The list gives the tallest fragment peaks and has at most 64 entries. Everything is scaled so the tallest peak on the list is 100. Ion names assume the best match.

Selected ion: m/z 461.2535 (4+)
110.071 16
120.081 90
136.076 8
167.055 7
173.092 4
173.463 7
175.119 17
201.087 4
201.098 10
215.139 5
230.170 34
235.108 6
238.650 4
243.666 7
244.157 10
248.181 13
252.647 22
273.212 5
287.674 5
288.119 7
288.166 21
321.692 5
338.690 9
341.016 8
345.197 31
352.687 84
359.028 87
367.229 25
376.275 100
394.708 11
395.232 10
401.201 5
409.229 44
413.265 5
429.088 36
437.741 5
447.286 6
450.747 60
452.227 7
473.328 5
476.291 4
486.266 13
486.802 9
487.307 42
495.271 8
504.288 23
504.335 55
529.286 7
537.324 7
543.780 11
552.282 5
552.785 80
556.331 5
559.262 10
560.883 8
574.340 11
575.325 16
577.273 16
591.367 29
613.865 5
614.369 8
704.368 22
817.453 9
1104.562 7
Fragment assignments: y1 at 376.275, immonium F at 120.081, b4^2 at 352.687, b8^2 at 552.785, b6-H2O^2 at 450.747, y2 at 504.335, b5^2 at 409.229, y2-NH3 at 487.307, intact tag at 230.170, y3 at 591.367, b1 at 367.229, b2 at 504.288, b4 at 704.368, b2^2 at 252.647, b3^2 at 288.166, immonium H at 110.071, b3 at 575.325, b7-H2O^2 at 486.266, y3-NH3 at 574.340, b8-H2O^2 at 543.780, y2-NH3^2 at 244.157, b5 at 817.453, b7^2 at 495.271, int(TAD) at 288.119, b8 at 1104.562, int(FS) at 235.108, y3-NH3^2 at 287.674, int(LT) at 215.139, int(LTAD) at 401.201, int(AE) at 201.087, int(TA) at 173.092, a2 at 476.291
Interpretation: [+229.1629]-HHAELTADFSQK[+229.1629]
Match probability: 99%
Chemical formula: C76[13C]8H130N20[15N]2O24
Theoretical neutral mass: 1840.9837 Da
Taxon: Chaetomium thermophilum
Precursor neutral mass: 1840.985 Da

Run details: Source organism: Thermochaetoides thermophila. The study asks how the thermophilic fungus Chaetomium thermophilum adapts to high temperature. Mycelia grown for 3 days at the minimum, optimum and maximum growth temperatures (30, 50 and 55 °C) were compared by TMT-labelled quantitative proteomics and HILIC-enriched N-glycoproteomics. Recorded for this sample: strain: CGMCC 3.17990; material: mycelium; medium: CCM medium; time: 3 days growth; temperature: 30, 50 and 55 °C mixed in one TMT set; fraction: 15. Enzyme: trypsin. The peptide ions were fragmented by HCD; the mass spectrometer was Q Exactive Plus.